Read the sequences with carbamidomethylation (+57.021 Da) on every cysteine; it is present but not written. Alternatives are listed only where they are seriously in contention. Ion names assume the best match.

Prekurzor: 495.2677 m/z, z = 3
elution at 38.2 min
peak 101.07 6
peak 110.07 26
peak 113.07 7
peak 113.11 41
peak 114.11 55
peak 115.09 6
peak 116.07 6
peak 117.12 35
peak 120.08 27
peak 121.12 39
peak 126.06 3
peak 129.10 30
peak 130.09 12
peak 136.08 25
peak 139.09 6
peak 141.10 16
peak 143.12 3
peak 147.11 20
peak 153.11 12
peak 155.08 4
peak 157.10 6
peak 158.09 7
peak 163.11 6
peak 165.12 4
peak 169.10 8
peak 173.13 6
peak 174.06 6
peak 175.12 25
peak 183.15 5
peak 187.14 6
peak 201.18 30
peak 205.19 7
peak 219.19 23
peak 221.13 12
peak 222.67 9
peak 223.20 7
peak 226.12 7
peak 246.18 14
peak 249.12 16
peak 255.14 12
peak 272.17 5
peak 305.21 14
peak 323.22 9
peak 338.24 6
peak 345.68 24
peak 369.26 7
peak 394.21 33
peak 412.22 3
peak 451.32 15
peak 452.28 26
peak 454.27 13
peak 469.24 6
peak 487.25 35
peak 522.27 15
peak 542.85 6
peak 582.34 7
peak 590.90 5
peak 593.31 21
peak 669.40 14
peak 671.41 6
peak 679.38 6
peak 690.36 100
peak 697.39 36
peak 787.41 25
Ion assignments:
175.12: y1
272.17: y2
522.27: y4
593.31: y5
690.36: y6
345.68: y6^2
787.41: y7
394.21: y7^2
487.25: b5
697.39: b7
158.09: y1-17
255.14: y2-17
226.12: b2-18
412.22: b4-18
469.24: b5-18
679.38: b7-18
669.40: a7
136.08: imm. Y
Suggested sequence: KDVSGPLPPAYSPR
Confidence: 99%
Competing matches: none close
PTMs: none
Precursor mass error: -1.2 ppm
From protein: Valine--tRNA ligase, mitochondrial (VARS2, Q5ST30)
Position in protein: 94-107
Species: Homo sapiens

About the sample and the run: The sample originates from Homo sapiens. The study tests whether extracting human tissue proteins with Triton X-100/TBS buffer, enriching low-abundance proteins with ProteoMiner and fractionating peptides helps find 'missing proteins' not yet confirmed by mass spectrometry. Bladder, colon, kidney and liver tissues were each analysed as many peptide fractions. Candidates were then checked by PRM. Sample details: material: kidney tissue; method: LC-MS/MS, Q Exactive HF. Proteolysis was carried out with trypsin. Peptide fragmentation: HCD.